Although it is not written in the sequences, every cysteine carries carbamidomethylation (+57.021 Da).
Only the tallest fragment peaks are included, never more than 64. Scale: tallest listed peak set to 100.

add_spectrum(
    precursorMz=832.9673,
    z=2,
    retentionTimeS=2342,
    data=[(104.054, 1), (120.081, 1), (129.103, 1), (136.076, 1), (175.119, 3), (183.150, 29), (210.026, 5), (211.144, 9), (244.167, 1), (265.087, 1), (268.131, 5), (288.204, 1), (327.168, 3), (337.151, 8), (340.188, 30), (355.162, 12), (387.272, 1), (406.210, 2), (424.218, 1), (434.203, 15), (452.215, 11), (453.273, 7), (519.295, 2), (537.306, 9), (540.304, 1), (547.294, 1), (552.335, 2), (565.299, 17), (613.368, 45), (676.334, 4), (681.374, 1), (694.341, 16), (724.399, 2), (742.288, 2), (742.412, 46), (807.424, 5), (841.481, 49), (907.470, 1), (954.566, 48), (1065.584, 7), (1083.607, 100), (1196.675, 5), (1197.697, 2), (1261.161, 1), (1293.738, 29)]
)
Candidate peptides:
- INGSPIELVEPEVLR, probability 98%
Mass error: +3.3 ppm; Matched intensity: 85%; Bonds covered: 9 of 14; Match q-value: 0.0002; Organism: Acanthamoeba castellanii; Precursor neutral mass: 1663.920 Da; Order not fixed by the main ion series: I1-S4, P5-I6, P11-E12
Annotation:
175.119	y1
183.150	internal-PI-CO
211.144	internal-PI
268.131	b3-NH3
288.204	y2
340.188	internal-PIE
355.162	b4-NH3
387.272	y3
452.215	b5-NH3
453.273	internal-PIEL
565.299	b6-NH3
613.368	y5
694.341	b7-NH3
724.399	y6-H2O
742.412	y6
807.424	b8-NH3
841.481	y7
954.566	y8
1083.607	y9
1293.738	y11

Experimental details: Derived from Acanthamoeba castellanii str. Neff. enzyme=trypsin.